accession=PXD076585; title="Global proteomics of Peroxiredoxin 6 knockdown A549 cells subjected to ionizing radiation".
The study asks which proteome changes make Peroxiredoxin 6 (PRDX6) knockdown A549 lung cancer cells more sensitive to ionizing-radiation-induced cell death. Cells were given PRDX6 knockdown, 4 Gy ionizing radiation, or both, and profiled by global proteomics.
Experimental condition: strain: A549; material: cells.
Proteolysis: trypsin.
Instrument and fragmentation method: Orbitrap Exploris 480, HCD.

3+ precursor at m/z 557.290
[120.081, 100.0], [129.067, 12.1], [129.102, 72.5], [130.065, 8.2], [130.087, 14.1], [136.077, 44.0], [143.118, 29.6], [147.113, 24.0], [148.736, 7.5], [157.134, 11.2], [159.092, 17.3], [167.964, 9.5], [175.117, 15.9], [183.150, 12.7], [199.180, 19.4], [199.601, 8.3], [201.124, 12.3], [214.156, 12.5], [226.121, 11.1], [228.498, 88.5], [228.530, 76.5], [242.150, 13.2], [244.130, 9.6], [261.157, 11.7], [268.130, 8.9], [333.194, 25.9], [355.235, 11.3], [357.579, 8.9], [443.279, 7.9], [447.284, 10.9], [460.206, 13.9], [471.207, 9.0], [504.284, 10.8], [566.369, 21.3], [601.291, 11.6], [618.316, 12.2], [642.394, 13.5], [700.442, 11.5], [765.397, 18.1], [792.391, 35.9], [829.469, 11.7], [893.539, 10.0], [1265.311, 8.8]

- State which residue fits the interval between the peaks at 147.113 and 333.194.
  The gap comes to 186.081. The residue that fits is tryptophan (W), residue mass 186.079.

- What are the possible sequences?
  KDFINFISDKEWK, probability 0.99

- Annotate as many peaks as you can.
  imm F	120.081
y1-18	129.102
y1-17	130.087
y1	147.113
imm W	159.092
b2-18	226.121
b2	244.130
y2	333.194
int(SDKE)	460.206
b4	504.284
b6	765.397
y6	792.391

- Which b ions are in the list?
  b2, b4 and b6.

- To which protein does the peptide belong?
  Thioredoxin-related transmembrane protein 1 (TMX1, Q9H3N1), residues 121 to 133.

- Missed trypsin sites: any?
  The count is 2, after K1 and K10.